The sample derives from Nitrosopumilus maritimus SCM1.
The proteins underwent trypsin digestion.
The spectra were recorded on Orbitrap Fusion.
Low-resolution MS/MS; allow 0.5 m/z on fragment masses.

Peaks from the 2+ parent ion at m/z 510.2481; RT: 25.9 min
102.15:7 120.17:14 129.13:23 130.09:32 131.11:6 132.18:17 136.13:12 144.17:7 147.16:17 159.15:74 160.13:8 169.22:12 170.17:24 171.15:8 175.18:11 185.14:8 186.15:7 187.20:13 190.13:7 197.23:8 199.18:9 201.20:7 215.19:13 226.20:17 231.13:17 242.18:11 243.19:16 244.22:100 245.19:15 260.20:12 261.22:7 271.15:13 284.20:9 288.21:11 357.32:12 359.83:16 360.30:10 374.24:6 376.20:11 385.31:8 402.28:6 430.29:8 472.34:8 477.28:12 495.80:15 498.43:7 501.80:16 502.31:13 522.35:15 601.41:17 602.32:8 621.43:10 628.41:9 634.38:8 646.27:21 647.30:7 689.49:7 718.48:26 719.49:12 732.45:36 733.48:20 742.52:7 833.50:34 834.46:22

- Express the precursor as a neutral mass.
  1018.482 Da, which is the difference m/z − 1.00728 multiplied by 2.

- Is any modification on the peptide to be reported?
  None to report.

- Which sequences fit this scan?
  WTMEDIPK
Conf.: 99%

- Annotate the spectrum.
  y2+ 244.22, y6+ 732.45, y7+ 833.50, y1-H2O+ 129.13, y7+ M+1 834.46, y6+ M+1 733.48, y1+ 147.16, y5+ 601.41, y2-H2O+ 226.20, a2+ 260.20, y3+ 357.32, b2+ 288.21, y5+ M+1 602.32, y4+ 472.34

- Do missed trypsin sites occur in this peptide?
  Zero.

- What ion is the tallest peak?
  m/z 244.22 is labelled y2+, which refers to the last 2 residues (PK), charge 1+.

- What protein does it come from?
  Guanylate cyclase domain-containing protein (Nmar_1062, A9A4I0), residues 392 to 399.